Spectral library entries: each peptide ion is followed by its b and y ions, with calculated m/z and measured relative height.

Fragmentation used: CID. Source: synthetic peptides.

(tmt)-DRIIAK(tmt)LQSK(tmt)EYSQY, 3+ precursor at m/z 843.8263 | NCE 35
345.197 43 b1
399.755 10 b5²⁺
501.298 19 b2
560.235 5 y4
578.384 48 b6²⁺
614.382 52 b3
634.926 43 b7²⁺
687.859 14 y9²⁺
689.278 10 y5
698.956 52 b8²⁺
727.466 24 b4
742.472 24 b9²⁺
798.503 38 b5
866.488 29 y10²⁺
902.006 38 y11²⁺
921.101 14 b10²⁺
958.548 38 y12²⁺
985.622 29 b11²⁺
1015.090 100 y13²⁺
1046.536 24 y6
1067.154 19 b12²⁺
1093.141 90 y14²⁺
1110.670 29 b13²⁺
1133.568 52 y7
1155.761 14 b6
1174.699 10 b14²⁺
1261.626 19 y8
1268.845 5 b7
1374.710 19 y9
1396.904 10 b8

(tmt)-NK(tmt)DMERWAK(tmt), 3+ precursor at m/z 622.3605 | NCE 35
344.213 1 b1
351.239 1 b2²⁺
376.276 15 y1
408.753 100 b3²⁺
525.292 4 y6²⁺
538.794 9 b5²⁺
616.845 12 b6²⁺
701.471 1 b2
745.403 10 b8²⁺
789.493 9 y4
816.498 5 b3
1049.576 20 y6
1076.581 3 b5

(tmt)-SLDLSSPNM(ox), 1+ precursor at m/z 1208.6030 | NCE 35
377.149 2 y3
430.286 5 b2
464.181 1 y4
545.313 69 b3
658.397 34 b4
745.429 48 b5
832.461 100 b6
892.408 1 y8
929.514 2 b7
1043.557 38 b8

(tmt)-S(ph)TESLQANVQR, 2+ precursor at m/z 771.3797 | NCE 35
303.178 4 y2
397.169 8 b1
402.246 7 y3
414.738 3 y7²⁺
458.254 2 y8²⁺
516.289 10 y4
522.775 1 y9²⁺
587.326 15 y5
627.259 14 b3
714.291 100 b4
715.385 24 y6
827.375 2 b5
828.469 9 y7
915.501 23 y8
955.434 8 b6
1026.471 7 b7
1044.543 7 y9
1140.514 5 b8
1145.591 21 y10
1239.582 6 b9
1367.641 4 b10